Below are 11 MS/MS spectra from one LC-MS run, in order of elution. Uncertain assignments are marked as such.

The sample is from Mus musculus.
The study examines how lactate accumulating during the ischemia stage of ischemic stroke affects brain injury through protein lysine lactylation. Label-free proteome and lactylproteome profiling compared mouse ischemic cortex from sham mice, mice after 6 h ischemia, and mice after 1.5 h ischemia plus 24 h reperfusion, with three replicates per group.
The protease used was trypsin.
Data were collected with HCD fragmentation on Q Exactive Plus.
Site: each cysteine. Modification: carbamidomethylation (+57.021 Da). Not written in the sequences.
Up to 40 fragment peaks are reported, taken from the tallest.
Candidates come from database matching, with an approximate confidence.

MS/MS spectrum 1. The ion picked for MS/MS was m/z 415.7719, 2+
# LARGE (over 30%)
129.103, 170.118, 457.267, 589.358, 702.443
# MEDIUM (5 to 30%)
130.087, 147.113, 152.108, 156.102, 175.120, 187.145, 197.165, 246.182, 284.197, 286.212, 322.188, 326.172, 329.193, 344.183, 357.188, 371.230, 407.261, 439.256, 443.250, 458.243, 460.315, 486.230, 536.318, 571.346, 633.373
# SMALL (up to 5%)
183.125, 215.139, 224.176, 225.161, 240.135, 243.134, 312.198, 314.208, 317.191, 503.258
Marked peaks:
ion	m/z
y1-H2O	129.103
a1	187.145
y4	460.315
y1	147.113
y2	246.182
y1-NH3	130.087
prec-NH3²⁺	407.261
b3	371.230
Match: K[hydroxyisobutyryl]GVITVK (prob. 0.55); KLESLLK (prob. 0.15)
More than one sequence is compatible with the scan.

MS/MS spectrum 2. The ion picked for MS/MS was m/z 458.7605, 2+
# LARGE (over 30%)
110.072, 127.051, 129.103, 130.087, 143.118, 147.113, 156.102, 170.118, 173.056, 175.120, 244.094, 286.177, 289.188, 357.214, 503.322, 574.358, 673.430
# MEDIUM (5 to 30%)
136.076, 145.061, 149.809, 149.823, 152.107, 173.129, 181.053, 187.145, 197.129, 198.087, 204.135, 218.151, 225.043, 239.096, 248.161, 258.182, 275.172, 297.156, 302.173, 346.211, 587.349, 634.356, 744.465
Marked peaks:
ion	m/z
y5	574.358
y1-H2O	129.103
b3	244.094
y3	289.188
y1	147.113
int AK[hydroxyisobutyryl]A	357.214
y1-NH3	130.087
y6	673.430
y4	503.322
b2	173.056
y2	218.151
a2	145.061
y7	744.465
Match: GDAVAK[hydroxyisobutyryl]AAK (prob. 0.90)
Molecular formula: C39H69N11O14
Explained intensity: 42%
Species: Mus musculus

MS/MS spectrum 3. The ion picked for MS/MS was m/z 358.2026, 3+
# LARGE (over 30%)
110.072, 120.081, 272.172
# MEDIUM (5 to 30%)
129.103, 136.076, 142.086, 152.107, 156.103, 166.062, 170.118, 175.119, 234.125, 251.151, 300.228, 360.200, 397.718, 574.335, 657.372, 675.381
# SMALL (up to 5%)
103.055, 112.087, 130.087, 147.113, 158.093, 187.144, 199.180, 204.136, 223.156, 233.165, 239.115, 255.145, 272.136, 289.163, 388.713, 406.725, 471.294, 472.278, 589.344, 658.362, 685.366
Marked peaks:
ion	m/z
imm F	120.081
imm H	110.072
y5	675.381
y1	175.119
int IH	251.151
y3	360.200
y6-H2O²⁺	397.718
y4	574.335
y5-H2O	657.372
y1-NH3	158.093
int HT	239.115
y6²⁺	406.725
y2-NH3	272.136
y2	289.163
int IH-CO	223.156
imm R-NH3	112.087
a2	233.165
Match: FIHTK[hydroxyisobutyryl]ANR (prob. 0.90)
Molecular formula: C48H77N15O13
Explained intensity: 62%

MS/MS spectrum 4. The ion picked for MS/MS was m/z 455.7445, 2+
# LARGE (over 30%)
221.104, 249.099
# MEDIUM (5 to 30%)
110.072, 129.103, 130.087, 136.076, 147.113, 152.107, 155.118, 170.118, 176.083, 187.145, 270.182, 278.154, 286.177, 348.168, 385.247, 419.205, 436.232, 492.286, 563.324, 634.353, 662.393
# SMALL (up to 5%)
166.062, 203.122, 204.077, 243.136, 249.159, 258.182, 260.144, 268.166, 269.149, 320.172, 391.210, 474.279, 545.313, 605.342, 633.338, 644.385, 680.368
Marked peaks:
ion	m/z
y2	278.154
y1-H2O	129.103
y3	492.286
y1	147.113
y1-NH3	130.087
a2	203.122
y5	680.368
y2-H2O	260.144
y3-H2O	474.279
Match: VMTSK[hydroxyisobutyryl]MK (prob. 0.40)

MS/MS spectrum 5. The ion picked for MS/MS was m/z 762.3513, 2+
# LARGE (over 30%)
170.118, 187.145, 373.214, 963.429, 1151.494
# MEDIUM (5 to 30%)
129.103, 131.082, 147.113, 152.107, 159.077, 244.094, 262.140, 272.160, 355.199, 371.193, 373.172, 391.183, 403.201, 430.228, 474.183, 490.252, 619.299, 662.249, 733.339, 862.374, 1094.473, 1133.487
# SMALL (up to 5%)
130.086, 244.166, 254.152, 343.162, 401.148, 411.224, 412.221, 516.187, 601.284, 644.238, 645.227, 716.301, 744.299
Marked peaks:
ion	m/z
y10	1151.494
y8	963.429
y4	490.252
y2	262.140
y6	733.339
a2	131.082
int K[hydroxyisobutyryl]G	272.160
y3	391.183
y9	1094.473
int K[hydroxyisobutyryl]GM	403.201
b3-H2O	355.199
y5	619.299
y7	862.374
y1	147.113
b4	430.228
y3-H2O	373.172
b2	159.077
int EN	244.094
y1-H2O	129.103
int TENE	474.183
y10-H2O	1133.487
y1-NH3	130.086
int NEV	343.162
b4-H2O	412.221
int K[hydroxyisobutyryl]G-CO	244.166
y5-H2O	601.284
Match: SAK[hydroxyisobutyryl]GMTENEVEDK (prob. 0.90)
Molecular formula: C61H102N16O27S
Explained intensity: 55%
Species: Mus musculus

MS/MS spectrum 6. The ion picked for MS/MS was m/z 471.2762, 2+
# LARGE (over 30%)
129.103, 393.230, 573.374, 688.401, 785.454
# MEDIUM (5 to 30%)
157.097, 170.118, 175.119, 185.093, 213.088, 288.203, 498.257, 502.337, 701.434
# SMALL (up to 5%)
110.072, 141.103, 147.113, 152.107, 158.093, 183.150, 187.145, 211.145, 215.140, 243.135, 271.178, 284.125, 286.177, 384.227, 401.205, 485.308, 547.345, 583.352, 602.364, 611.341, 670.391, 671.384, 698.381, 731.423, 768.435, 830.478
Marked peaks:
ion	m/z
y5	688.401
y4	573.374
a2	129.103
y6	785.454
y6²⁺	393.230
int PD	213.088
int PD-CO	185.093
y1	175.119
y3	502.337
y2	288.203
int PDAK[hydroxyisobutyryl]	498.257
b2	157.097
y6-H2O²⁺	384.227
y5-H2O	670.391
int DAK[hydroxyisobutyryl]	401.205
int PDA	284.125
int AK[hydroxyisobutyryl]	286.177
y2-NH3	271.178
y3-NH3	485.308
y1-NH3	158.093
int PDAK[hydroxyisobutyryl]I	611.341
Match: GVPDAK[hydroxyisobutyryl]IR (prob. 0.90)
Molecular formula: C41H72N12O13
Explained intensity: 88%

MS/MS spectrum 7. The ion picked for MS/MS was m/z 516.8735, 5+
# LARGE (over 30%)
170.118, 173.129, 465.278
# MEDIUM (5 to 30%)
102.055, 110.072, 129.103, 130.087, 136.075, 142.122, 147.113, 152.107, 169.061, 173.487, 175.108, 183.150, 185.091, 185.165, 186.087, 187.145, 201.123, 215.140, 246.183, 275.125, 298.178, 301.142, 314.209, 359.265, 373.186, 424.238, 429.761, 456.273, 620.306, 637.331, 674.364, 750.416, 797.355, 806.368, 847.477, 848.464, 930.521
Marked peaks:
ion	m/z
y1	147.113
y1-NH3	130.087
a2	187.145
imm H	110.072
y1-H2O	129.103
y2	246.183
b2	215.140
int TVL	314.209
b3-H2O	298.178
int AGG	186.087
y3	359.265
y8	930.521
imm E	102.055
Match: LTTVLTTHHHWDHAGGNEK[hydroxyisobutyryl]LVK (prob. 0.35)

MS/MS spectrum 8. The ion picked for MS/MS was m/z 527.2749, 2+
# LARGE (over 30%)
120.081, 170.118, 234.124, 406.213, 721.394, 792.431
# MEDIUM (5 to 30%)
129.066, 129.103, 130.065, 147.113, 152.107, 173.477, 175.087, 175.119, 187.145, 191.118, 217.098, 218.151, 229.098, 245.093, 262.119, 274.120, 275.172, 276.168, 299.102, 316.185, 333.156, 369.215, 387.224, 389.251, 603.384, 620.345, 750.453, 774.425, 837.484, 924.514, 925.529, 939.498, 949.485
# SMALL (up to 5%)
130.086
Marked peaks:
ion	m/z
a2	234.124
y7	792.431
imm F	120.081
y6	721.394
y4	406.213
y3	275.172
y5	620.345
b2	262.119
y1	147.113
int ATK[hydroxyisobutyryl]-H2O	369.215
b2-NH3	245.093
int GA	129.066
b3	333.156
y1-H2O	129.103
int TK[hydroxyisobutyryl]	316.185
y7-H2O	774.425
int ATK[hydroxyisobutyryl]	387.224
y2	218.151
y8	939.498
y1-NH3	130.086
Match: NFATK[hydroxyisobutyryl]MGAK (prob. 0.90)
Molecular formula: C46H76N12O14S
Explained intensity: 63%
Species: Mus musculus

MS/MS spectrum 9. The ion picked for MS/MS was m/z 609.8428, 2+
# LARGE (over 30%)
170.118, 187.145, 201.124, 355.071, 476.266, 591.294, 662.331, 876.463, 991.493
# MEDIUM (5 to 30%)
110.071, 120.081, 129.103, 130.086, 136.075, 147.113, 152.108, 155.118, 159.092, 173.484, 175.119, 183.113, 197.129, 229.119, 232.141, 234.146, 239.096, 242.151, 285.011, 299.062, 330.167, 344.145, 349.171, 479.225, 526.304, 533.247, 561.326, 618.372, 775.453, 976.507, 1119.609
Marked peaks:
ion	m/z
a2	129.103
y2	234.146
y5	561.326
y6	775.453
imm W	159.092
y1	147.113
y3	349.171
y1-NH3	130.086
y9	1119.609
Match: VGTWK[hydroxyisobutyryl]LVDSK (prob. 0.70); VTGWK[hydroxyisobutyryl]LVDSK (prob. 0.05)
The peaks leave doubt about the order of one residue pair.

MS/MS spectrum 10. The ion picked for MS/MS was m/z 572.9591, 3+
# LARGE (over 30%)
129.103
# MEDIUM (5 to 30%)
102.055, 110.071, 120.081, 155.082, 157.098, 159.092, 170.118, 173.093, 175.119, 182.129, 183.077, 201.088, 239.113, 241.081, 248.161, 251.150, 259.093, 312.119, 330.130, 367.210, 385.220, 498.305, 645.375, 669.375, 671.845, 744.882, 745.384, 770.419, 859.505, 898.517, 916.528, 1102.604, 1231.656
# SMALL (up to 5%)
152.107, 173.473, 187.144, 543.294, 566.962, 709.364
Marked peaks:
ion	m/z
a2	129.103
y7	916.528
b2	157.098
imm W	159.092
y3	385.220
int EA-CO	173.093
imm E	102.055
int EA	201.088
y5	645.375
y8	1102.604
int EA-H2O	183.077
y2	248.161
int EAE	330.130
int EE-H2O	241.081
y3-H2O	367.210
int EAE-H2O	312.119
int EE	259.093
imm H	110.071
imm F	120.081
y7-H2O	898.517
y4	498.305
int HT	239.113
int LH	251.150
y6	859.505
y9	1231.656
y10-H2O²⁺	671.845
y8-NH3²⁺	543.294
prec-H2O³⁺	566.962
Match: GVEAEEWGK[hydroxyisobutyryl]FLHTK (prob. 0.90)
Molecular formula: C79H117N19O24
Explained intensity: 81%
Species: Mus musculus

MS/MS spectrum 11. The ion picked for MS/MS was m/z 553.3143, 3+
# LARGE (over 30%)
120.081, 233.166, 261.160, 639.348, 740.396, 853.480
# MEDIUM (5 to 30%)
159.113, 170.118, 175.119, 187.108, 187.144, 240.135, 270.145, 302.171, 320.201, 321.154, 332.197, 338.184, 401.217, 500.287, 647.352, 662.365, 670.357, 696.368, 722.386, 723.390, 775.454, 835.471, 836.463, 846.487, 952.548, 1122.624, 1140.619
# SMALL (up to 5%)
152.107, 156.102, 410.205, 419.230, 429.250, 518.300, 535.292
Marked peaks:
ion	m/z
y5	740.396
imm F	120.081
y6	853.480
a2	233.166
y4	639.348
b2	261.160
y1	175.119
y2	338.184
y6-H2O	835.471
b3	332.197
y2-NH3	321.154
b5-H2O	500.287
y7	952.548
b4-H2O	401.217
int SV	187.108
y9-H2O	1122.624
int SV-CO	159.113
int SK[hydroxyisobutyryl]	302.171
y5-H2O	722.386
y9	1140.619
b4	419.230
b5	518.300
y3-NH3	535.292
Match: FLASVSTVLTSK[hydroxyisobutyryl]YR (prob. 0.45); FIASVSTVLTSK[hydroxyisobutyryl]YR (prob. 0.45)
I/L variants: identical fragment masses.